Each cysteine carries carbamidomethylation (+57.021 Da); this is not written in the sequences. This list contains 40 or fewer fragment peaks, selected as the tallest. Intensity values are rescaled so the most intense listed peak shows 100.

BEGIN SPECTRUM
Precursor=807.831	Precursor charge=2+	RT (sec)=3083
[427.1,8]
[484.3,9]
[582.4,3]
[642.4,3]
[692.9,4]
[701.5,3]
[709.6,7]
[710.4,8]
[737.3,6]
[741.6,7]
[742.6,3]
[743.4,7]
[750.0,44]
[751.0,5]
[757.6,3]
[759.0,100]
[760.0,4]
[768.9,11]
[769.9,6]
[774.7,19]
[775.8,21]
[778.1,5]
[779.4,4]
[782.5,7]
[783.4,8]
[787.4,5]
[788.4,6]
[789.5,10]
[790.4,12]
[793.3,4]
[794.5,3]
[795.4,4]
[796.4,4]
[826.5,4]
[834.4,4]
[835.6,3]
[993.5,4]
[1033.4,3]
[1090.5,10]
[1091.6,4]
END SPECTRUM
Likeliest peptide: GDNAS[Phospho]PS[Phospho]PSGTPLVR
ID confidence: 90%
Other candidates: GDNAS[Phospho]PSPSGT[Phospho]PLVR 5%
PTMs: phosphorylation on S5 and phosphorylation on S7; Molecular formula: C60H101N19O29P2; Calculated mass: 1613.6488 Da; Bonds covered: 6 of 14; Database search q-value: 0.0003; Precursor neutral mass: 1613.647 Da; Residues whose order the peaks leave open: D2-S5, P8-S9, G10-T11, P12-R15
Peak assignments for the leading candidate:
484.3  y4
642.4  y6
826.5  y8
993.5  y9
1090.5  y10
779.4  y14++
427.1  b5-H3PO4
788.4  b8-H3PO4
1033.4  b11-H3PO4
759.0  p-H3PO4++
1091.6  y10 isotope

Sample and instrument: The sample was sourced from Mus musculus. Global hippocampal phosphoproteome profiling of the 5XFAD familial Alzheimer's disease mouse model versus wild-type mice across three ages (three, six and nine months) with equal numbers of males and females. These runs belong to the nine-month time point. The sample: material: hippocampus; time: 9 months of age; extract: TiO2-enriched phosphopeptides. The sample was digested using trypsin. Acquisition: CID on LTQ Orbitrap Elite. MS2 resolution: low (0.5 m/z tolerance).